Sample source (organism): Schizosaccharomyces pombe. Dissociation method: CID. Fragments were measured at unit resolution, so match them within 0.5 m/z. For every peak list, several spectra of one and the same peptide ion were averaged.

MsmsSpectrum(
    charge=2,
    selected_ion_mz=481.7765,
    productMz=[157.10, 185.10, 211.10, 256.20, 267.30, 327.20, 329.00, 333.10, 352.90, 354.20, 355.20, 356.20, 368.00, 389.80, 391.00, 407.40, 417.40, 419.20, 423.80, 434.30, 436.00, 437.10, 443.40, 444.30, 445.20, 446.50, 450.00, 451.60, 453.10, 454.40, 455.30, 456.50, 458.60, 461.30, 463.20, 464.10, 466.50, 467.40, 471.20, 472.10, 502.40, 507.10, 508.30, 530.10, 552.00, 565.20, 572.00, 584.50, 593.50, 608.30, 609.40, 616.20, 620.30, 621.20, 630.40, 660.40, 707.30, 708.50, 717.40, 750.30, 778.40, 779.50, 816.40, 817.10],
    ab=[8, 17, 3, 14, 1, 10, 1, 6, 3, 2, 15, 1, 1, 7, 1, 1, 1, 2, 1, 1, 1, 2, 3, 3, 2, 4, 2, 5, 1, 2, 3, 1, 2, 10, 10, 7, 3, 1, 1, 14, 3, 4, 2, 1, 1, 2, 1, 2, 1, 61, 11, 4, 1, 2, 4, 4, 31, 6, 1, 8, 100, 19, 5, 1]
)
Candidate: ALAVFQWK
Confidence in the match: firm
Modifications: none
Formula: C48H71N11O10
Bond coverage: 6 of 7
Protein: Probable mitochondrial import receptor subunit tom70 (tom70, O14217)
Residues whose order the peaks leave open: A1-L2
Fragment ions:
  333.10 y(2)+
  461.30 y(3)+
  608.30 y(4)+
  707.30 y(5)+
  354.20 y(5)++
  778.40 y(6)+
  389.80 y(6)++
  185.10 b(2)+
  256.20 b(3)+
  355.20 b(4)+
  502.40 b(5)+
  630.40 b(6)+
  816.40 b(7)+
  444.30 y(3)-NH3+
  157.10 a(2)+
  327.20 a(4)+
  356.20 b(4)+ M+1
  609.40 y(4)+ M+1
  779.50 y(6)+ M+1